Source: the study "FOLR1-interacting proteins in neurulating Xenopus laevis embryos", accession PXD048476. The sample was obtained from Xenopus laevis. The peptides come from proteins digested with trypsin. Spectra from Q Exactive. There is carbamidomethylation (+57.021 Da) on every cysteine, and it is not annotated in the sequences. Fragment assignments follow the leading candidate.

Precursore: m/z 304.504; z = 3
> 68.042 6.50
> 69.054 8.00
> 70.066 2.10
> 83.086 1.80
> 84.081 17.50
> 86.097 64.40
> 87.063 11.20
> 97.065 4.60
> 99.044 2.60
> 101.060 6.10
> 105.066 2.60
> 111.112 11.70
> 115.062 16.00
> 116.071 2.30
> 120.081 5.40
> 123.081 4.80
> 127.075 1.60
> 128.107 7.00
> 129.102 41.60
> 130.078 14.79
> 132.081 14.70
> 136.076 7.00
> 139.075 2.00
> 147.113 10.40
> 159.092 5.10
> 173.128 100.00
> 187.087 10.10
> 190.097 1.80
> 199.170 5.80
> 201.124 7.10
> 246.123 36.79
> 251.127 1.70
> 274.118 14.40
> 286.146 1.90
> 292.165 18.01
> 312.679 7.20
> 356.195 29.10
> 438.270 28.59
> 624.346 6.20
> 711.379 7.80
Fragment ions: 147.11 (y1) | 438.27 (y3) | 624.35 (y4) | 312.68 (y4^2) | 711.38 (y5) | 356.20 (y5^2) | 201.12 (b2) | 129.10 (y1-H2O) | 173.13 (a2) | 246.12 (SW-CO internal) | 274.12 (SW internal) | 292.17 (YK internal) | 84.08 (immonium K-NH3) | 86.10 (immonium L/I) | 136.08 (immonium Y) | 159.09 (immonium W)
Likeliest peptide: SISWYKK - 0.90
Calculated monoisotopic mass: 910.4913 Da; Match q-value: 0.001; Order not fixed by the main ion series: S1-I2, Y5-K6